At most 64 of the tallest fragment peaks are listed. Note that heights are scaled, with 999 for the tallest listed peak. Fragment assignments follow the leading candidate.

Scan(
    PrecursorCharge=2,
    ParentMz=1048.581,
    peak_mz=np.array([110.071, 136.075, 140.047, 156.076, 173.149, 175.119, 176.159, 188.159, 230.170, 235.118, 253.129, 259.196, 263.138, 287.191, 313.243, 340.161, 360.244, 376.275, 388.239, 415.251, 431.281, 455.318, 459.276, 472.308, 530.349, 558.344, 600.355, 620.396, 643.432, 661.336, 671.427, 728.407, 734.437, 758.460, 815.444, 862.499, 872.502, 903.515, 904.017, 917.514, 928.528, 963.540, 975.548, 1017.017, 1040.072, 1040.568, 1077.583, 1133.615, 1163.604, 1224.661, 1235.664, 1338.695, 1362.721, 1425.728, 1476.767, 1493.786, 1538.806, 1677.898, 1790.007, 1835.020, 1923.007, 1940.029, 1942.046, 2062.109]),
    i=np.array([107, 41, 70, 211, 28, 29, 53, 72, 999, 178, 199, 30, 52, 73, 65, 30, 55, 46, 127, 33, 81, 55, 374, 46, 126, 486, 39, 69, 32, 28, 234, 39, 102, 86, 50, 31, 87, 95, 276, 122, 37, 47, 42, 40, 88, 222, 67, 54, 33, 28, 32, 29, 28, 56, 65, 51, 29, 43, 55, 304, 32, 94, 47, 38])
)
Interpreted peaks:
- 263.138: y(2) +PF
- 620.396: y(3) +K[TMT6plex]
- 734.437: y(4) +N
- 862.499: y(5) +Q
- 963.540: y(6) +T
- 1077.583: y(7) +N
- 1224.661: y(8) +F
- 1338.695: y(9) +N
- 1425.728: y(10) +S
- 1538.806: y(11) +I
- 287.191: b(1) +[TMT6plex]-G
- 388.239: b(2) +T
- 459.276: b(3) +A
- 558.344: b(4) +V
- 671.427: b(5) +I
- 758.460: b(6) +S
- 872.502: b(7) +N
- 1133.615: b(9) +FN
- 1362.721: b(11) +TQ
- 1476.767: b(12) +N
- 917.514: b(13)++ +K[TMT6plex]
- 661.336: y(9)-NH3++
- 259.196: a(1)
- 360.244: a(2)
- 431.281: a(3)
- 530.349: a(4)
- 643.432: a(5)
- 1040.072: prec-NH3++
- 230.170: intact tag
ID: [TMT6plex]-GTAVISNFNTQNK[TMT6plex]PF
ID confidence: almost certain, 99%
Formula: C89[13C]8H152N22[15N]2O27; Monoisotopic mass: 2095.1468 Da; Bonds covered: 13 of 14; Protein's organism: Nematostella vectensis

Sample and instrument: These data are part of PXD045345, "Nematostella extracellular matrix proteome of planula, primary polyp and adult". The sample analysed here came from Nematostella vectensis. Experimental condition: material: decellularized mesoglea (extracellular matrix). The digest was prepared with trypsin. Mass spectrometer: Q Exactive.